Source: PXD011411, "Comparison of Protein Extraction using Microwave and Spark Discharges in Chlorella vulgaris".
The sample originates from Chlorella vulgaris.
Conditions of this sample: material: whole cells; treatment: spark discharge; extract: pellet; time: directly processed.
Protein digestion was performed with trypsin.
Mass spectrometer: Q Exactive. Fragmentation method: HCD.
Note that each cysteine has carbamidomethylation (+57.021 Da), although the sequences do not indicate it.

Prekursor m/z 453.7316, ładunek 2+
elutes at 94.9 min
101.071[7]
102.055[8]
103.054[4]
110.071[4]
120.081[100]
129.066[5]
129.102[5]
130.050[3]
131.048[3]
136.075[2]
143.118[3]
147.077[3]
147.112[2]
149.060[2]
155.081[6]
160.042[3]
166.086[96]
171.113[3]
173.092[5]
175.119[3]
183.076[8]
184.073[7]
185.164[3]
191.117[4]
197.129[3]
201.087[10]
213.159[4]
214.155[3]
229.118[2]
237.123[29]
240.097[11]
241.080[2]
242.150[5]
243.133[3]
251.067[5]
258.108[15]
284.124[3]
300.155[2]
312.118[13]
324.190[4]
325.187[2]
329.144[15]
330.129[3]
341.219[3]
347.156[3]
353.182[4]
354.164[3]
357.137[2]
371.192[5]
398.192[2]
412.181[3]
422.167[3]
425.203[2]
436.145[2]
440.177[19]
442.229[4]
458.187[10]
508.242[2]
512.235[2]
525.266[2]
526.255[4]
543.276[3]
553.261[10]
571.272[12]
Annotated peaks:
  166.09 y1
  237.12 y2
  201.09 b2
  330.13 b3
  458.19 b4
  571.27 b5
  183.08 b2-H2O
  312.12 b3-H2O
  440.18 b4-H2O
  553.26 b5-H2O
  102.06 a1
  173.09 a2
  543.28 a5
  143.12 int. VA-CO
  171.11 int. VA
  185.16 int. LV-CO
  213.16 int. LV
  214.16 int. QL-CO
  240.10 int. EQ-H2O
  242.15 int. QL
  258.11 int. EQ
  329.14 int. AEQ
  341.22 int. QLV
  353.18 int. EQL-H2O
  371.19 int. EQL
  442.23 int. AEQL
  101.07 immonium Q
  120.08 immonium F
Candidates, best first: {"EAEQLVAF": "firm, 99%"}
PTMs: none; Chemical formula: C41H63N9O14; Calculated monoisotopic mass: 905.4494 Da; Share of listed intensity explained: 79%; Backbone bonds with an ion: 6 of 7; From protein: ATP synthase subunit d, mitochondrial (D9Q98_000865, A0A9D4TZU9); Organism: Chlorella vulgaris; Precursor neutral mass: 905.449 Da